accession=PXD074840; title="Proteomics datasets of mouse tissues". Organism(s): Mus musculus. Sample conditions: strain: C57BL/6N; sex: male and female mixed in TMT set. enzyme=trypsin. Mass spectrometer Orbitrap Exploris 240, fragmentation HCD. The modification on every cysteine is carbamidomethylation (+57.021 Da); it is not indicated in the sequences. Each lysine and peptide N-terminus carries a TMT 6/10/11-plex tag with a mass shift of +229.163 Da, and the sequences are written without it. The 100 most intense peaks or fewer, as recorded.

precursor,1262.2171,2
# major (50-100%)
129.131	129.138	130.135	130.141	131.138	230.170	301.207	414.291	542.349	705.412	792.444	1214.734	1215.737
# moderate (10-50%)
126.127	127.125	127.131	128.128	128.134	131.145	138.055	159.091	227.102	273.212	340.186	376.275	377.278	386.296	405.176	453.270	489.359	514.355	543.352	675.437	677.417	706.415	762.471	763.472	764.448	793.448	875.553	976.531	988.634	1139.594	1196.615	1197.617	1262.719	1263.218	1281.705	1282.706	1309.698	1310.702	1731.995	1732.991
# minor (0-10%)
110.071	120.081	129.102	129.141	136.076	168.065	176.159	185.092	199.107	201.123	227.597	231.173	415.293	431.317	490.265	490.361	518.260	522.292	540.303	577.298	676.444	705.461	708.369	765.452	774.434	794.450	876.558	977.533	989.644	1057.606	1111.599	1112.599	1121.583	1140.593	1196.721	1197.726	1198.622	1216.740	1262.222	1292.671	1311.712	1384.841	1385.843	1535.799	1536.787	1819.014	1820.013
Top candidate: ALQYSPSYGIPELLSWLK
Estimated probability: 99%
Error: +0.2 ppm
Explained intensity: 93%
Bond coverage: 15 of 17
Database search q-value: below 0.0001
From protein: Kynurenine/alpha-aminoadipate aminotransferase, mitochondrial (Aadat, Q9WVM8)
Protein's organism: Mus musculus
Order not shown by the fragments: P6-S7, P11-E12
Ions assigned:
  130.141 tag reporter
  542.349 b3
  1214.734 y8
  130.135 tag reporter
  792.444 b5
  131.138 tag reporter
  705.412 b4
  230.170 intact tag
  414.291 b2
  129.138 tag reporter
  129.131 tag reporter
  1215.737 y8 isotope
  301.207 b1
  376.275 y1
  762.471 y4
  1196.615 b9
  675.437 y3
  489.359 y2
  1309.698 b10
  127.131 tag reporter
  793.448 b5 isotope
  1310.702 b10 isotope
  128.128 tag reporter
  127.125 tag reporter
  677.417 a4
  706.415 b4 isotope
  1197.617 b9 isotope
  543.352 b3 isotope
  1732.991 y13 isotope
  875.553 y5
  126.127 tag reporter
  340.186 int. IPE
  514.355 a3
  273.212 a1
  764.448 a5
  128.134 tag reporter
  227.102 int. PE
  386.296 a2
  976.531 b7
  988.634 y6
  1281.705 a10
  1731.995 y13
  1139.594 b8
  377.278 y1 isotope
  763.472 y4 isotope
  405.176 int. PSYG
  1282.706 a10 isotope
  131.145 tag reporter
  453.270 int. IPEL
  159.091 immonium W
  1384.841 y10
  1216.740 y8 2nd isotope
  136.076 immonium Y
  1262.222 prec^2
  774.434 b5-H2O
  876.558 y5 isotope
  231.173 intact tag isotope
  1385.843 y10 isotope
  977.533 b7 isotope
  676.444 y3 isotope
  989.644 y6 isotope
  1820.013 y14 isotope
  1819.014 y14
  415.293 b2 isotope
  540.303 int. PELLS
  518.260 int. PSYGI
  490.361 y2 isotope
  1111.599 a8
  1535.799 b12
  185.092 int. SP
  1311.712 b10 2nd isotope
  1121.583 b8-H2O
  1140.593 b8 isotope
  1112.599 a8 isotope
  199.107 int. PE-CO
  129.141 tag reporter
  765.452 a5 isotope
  794.450 b5 2nd isotope
  1198.622 b9 2nd isotope
  1292.671 b10-NH3
  201.123 int. LS
  1196.721 y8-H2O